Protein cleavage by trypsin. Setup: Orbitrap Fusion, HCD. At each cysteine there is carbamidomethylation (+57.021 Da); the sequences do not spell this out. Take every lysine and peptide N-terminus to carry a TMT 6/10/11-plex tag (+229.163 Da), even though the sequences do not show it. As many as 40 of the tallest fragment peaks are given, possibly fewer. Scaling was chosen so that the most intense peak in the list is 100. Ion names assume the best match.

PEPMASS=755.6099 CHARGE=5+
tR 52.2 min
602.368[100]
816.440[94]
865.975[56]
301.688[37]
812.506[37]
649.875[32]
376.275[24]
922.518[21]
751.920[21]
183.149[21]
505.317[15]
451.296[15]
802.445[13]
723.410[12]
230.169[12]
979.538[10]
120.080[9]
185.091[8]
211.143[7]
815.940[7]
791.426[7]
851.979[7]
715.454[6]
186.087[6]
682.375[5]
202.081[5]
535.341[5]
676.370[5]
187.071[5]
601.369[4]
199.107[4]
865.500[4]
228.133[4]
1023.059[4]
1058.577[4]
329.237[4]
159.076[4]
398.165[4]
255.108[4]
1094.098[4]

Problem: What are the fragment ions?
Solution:
y1 +K 376.275
y2 +E 505.317
y3 +P 602.368
y3^2 301.688
y4 +L 715.454
y5 +P 812.506
b1 +V 329.237
b5^2 451.296
b7^2 +PA 535.341
b10^2 +GGD 649.875
b11^2 +F 723.410
b12^2 +G 751.920
b13^2 +E 816.440
b14^2 +V 865.975
b15^2 +L 922.518
b16^2 +N 979.538
b17^2 +S 1023.059
b18^2 +A 1058.577
b19^2 +A 1094.098
internal GT 159.076
internal PL-CO 183.149
internal AN 186.087
internal GE 187.071
internal NS 202.081
internal PL 211.143
internal LN 228.133
internal PAGGD 398.165
immonium F 120.080
cleaved tag 230.169

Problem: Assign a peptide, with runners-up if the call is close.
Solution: VGGTKPAGGDFGEVLNSAANASATTTEPLPEK
Reliability: firm
Lower-ranked matches: none in contention

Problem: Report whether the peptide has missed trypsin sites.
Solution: Zero missed sites.

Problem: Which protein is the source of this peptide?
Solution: Tumor protein D52 (TPD52, P55327), residues 188 to 219.

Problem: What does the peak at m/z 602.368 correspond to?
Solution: m/z 602.368 is identified as y3, representing the last 3 residues (PEK), charge 1+.

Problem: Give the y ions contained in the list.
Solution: y1, y2, y3, y4 and y5.